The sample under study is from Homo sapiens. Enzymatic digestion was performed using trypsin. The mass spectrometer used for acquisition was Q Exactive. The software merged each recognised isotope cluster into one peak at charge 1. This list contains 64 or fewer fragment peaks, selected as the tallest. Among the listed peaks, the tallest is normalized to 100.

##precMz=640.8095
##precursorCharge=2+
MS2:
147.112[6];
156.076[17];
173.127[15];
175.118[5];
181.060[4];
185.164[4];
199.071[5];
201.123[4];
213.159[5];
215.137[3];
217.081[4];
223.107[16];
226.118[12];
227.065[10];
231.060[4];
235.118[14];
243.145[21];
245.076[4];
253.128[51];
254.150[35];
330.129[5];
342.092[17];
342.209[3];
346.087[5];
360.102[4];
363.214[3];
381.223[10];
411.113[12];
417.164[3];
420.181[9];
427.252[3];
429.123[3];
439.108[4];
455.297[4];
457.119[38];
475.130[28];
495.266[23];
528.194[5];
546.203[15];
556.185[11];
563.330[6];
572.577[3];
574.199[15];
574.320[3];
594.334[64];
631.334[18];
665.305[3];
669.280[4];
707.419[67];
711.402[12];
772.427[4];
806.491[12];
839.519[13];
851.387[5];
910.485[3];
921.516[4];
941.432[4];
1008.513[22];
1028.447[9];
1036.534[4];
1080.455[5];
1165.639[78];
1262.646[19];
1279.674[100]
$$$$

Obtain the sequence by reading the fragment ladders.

The neutral mass is 1279.604 Da for the 2+ precursor at m/z 640.8095.

The y series is read from the C-terminus and starts from water plus a proton (19.018):
y1 156.076: +137.058 = H
y2 253.128: +97.052 = P
y3 381.223: +128.095 = K
y4 495.266: +114.043 = N
y5 594.334: +99.068 = V
y6 707.419: +113.085 = L/I
y7 806.491: +99.072 = V
y8 921.516: +115.025 = D
y9 1036.534: +115.018 = D
Intact peptide (MH+) less the final y ion: 244.08 = perhaps D + E, or M(+15.99) + P (order unknown)

b ladder, starting at 1.007 for a proton, read from the N-terminus:
b2 245.076: +244.069 = perhaps D + E, or M(+15.99) + P (order unknown)
b3 360.102: +115.026 = D
b4 475.130: +115.028 = D
b5 574.199: +99.069 = V

So far the sequence reads (244.069 Da)DDVLVNKPH, with masses in place of the unread parts. Leu and Ile weigh the same, so both are written L.

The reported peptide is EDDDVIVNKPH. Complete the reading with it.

The gap of 244.069 is ED, calculated 244.070.
Peptide mass: 1279.604 Da (calculated).

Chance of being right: 99%
Ions assigned:
mz,ion
156.08,y1
185.16,internal VI-CO
213.16,internal VI
217.08,a2
227.07,b2-H2O
231.06,internal DD
235.12,y2-H2O
243.15,internal NK
245.08,b2
253.13,y2
330.13,internal DDV
342.09,b3-H2O
346.09,internal DDD
360.10,b3
363.21,y3-H2O
381.22,y3
427.25,internal DVIV
455.30,internal IVNK
457.12,b4-H2O
475.13,b4
495.27,y4
546.20,a5
556.19,b5-H2O
574.20,b5
594.33,y5
707.42,y6
806.49,y7
921.52,y8
1036.53,y9